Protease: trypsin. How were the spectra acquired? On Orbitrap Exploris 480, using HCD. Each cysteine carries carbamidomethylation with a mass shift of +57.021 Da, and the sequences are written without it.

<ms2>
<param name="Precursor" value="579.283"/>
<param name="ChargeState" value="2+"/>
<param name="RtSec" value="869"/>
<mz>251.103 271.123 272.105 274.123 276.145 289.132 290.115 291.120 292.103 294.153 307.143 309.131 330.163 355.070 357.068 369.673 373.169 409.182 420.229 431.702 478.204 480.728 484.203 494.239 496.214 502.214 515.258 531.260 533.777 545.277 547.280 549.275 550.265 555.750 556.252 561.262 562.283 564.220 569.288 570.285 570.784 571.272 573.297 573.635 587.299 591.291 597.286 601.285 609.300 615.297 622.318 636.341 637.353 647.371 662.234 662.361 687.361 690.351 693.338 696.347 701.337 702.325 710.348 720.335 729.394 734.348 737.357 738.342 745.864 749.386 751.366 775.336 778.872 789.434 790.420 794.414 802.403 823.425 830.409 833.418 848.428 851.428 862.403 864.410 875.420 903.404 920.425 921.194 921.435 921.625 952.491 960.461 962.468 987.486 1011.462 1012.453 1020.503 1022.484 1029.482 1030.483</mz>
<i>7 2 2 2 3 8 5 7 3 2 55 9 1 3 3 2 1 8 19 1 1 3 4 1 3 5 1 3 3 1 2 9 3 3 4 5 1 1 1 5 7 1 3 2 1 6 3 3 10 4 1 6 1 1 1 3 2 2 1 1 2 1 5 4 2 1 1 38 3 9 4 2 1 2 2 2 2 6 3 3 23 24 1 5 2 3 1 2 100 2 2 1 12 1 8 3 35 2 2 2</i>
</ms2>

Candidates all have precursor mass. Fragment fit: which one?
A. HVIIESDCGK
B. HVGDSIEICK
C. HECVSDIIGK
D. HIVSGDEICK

Candidate B. For the b and y ions, the match counts are 4 for A, 16 for B, 2 for C and 9 for D.

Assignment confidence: confident
Identified fragments: internal IC (274.123), b3-H2O+ (276.145), y2-H2O+ (289.132), y2-NH3+ (290.115), b3+ (294.153), y2+ (307.143), internal SIE (330.163), b7++ (369.673), internal GDSI (373.169), b4+ (409.182), y3+ (420.229), b5-H2O+ (478.204), b5+ (496.214), y4-H2O+ (531.260), y4+ (549.275), prec-H2O++ (570.285), prec-H2O++ iso1 (570.784), b6-H2O+ (591.291), b6+ (609.300), y5+ (662.361), a7+ (710.348), b7-H2O+ (720.335), b7+ (738.342), y6+ (749.386), b8-H2O+ (833.418), b8+ (851.428), y7+ (864.410), y8+ (921.435), b9+ (1011.462), y9+ (1020.503)